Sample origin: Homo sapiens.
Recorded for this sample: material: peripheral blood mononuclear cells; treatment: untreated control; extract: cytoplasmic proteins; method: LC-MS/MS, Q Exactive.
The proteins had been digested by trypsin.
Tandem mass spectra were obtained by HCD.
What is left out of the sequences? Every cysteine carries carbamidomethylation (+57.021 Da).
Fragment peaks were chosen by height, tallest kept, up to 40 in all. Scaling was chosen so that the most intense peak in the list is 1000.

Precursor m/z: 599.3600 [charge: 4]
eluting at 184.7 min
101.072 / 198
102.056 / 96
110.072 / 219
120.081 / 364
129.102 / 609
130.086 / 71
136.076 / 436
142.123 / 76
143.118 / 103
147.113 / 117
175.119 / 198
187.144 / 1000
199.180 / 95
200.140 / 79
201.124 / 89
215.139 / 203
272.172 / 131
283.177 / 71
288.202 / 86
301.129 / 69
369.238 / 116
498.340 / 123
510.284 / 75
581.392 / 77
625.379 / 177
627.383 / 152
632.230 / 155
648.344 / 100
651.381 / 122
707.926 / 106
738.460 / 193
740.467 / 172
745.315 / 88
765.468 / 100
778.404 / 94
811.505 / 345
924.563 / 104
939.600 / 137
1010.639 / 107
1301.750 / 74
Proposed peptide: TIPGKQQ[Deamidated]LLIGAYAKALEIIPR - 0.45; else TIPGKQQLLIGAYAKALEIIPR with an M+1 precursor - 0.30; else TIPGKQ[Deamidated]QLLIGAYAKALEIIPR - 0.25
From protein: T-complex protein 1 subunit eta (CCT7, Q99832); Species: Homo sapiens; Observed mass: 2393.411 Da
Annotated peaks for the leading candidate: 175.119 is y1 | 272.172 is y2 | 498.340 is y4 | 627.383 is y5 | 740.467 is y6 | 811.505 is y7 | 939.600 is y8 | 1010.639 is y9 | 1301.750 is y12 | 651.381 is y12++ | 707.926 is y13++ | 215.139 is b2 | 187.144 is a2 | 200.140 is int AK | 283.177 is int PGK | 101.072 is imm Q | 102.056 is imm E | 136.076 is imm Y